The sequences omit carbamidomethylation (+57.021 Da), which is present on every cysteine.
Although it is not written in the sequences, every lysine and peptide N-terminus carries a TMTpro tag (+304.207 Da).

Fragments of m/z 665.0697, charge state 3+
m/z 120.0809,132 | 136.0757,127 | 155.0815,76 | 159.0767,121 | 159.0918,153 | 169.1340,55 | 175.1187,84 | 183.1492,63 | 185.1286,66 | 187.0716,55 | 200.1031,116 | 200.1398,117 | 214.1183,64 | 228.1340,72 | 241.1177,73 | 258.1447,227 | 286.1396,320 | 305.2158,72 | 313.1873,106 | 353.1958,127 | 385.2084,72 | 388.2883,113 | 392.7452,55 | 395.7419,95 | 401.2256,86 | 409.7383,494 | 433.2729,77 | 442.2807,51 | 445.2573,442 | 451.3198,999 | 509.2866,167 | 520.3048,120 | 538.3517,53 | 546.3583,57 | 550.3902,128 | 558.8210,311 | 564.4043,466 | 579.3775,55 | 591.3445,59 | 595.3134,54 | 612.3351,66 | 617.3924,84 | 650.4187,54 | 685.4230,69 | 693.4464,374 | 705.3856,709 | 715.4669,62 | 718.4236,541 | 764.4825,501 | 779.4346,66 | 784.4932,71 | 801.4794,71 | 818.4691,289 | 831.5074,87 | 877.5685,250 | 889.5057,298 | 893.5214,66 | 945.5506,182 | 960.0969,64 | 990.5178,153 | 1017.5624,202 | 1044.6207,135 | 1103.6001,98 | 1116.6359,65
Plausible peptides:
- SQANIAQVLAELK - 99%
Mods: only the fixed ones | Formula: C76[13C]14H155N19[15N]4O26 | Precursor mass error: +0.4 ppm | Share of listed intensity explained: 46% | Measured neutral mass: 1992.187 Da
Assignments:
m/z 120.0809,132 [?] | 136.0757,127 [?] | 155.0815,76 [?] | 159.0767,121 [?] | 159.0918,153 [?] | 169.1340,55 [?] | 175.1187,84 [?] | 183.1492,63 [?] | 185.1286,66 [internal-IA] | 187.0716,55 [?] | 200.1031,116 [internal-QA] | 200.1398,117 [internal-NI-28] | 214.1183,64 [?] | 228.1340,72 [internal-NI] | 241.1177,73 [?] | 258.1447,227 [?] | 286.1396,320 [?] | 305.2158,72 [intact tag] | 313.1873,106 [internal-IAQ] | 353.1958,127 [?] | 385.2084,72 [?] | 388.2883,113 [?] | 392.7452,55 [?] | 395.7419,95 [?] | 401.2256,86 [?] | 409.7383,494 [?] | 433.2729,77 [?] | 442.2807,51 [?] | 445.2573,442 [?] | 451.3198,999 [y1] | 509.2866,167 [?] | 520.3048,120 [b2] | 538.3517,53 [?] | 546.3583,57 [?] | 550.3902,128 [?] | 558.8210,311 [?] | 564.4043,466 [y2] | 579.3775,55 [?] | 591.3445,59 [b3] | 595.3134,54 [?] | 612.3351,66 [?] | 617.3924,84 [?] | 650.4187,54 [?] | 685.4230,69 [?] | 693.4464,374 [y3] | 705.3856,709 [b4] | 715.4669,62 [?] | 718.4236,541 [?] | 764.4825,501 [y4] | 779.4346,66 [?] | 784.4932,71 [?] | 801.4794,71 [y12^2] | 818.4691,289 [b5] | 831.5074,87 [?] | 877.5685,250 [y5] | 889.5057,298 [b6] | 893.5214,66 [?] | 945.5506,182 [?] | 960.0969,64 [?] | 990.5178,153 [?] | 1017.5624,202 [b7] | 1044.6207,135 [?] | 1103.6001,98 [?] | 1116.6359,65 [b8]

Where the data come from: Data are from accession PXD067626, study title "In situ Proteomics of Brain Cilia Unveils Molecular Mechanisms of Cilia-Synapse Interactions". Species: Mus musculus. Conditions of this sample: extract: streptavidin-enriched biotinylated proteins; fraction: fraction 9. Enzyme: trypsin. The experiment used HCD for fragmentation.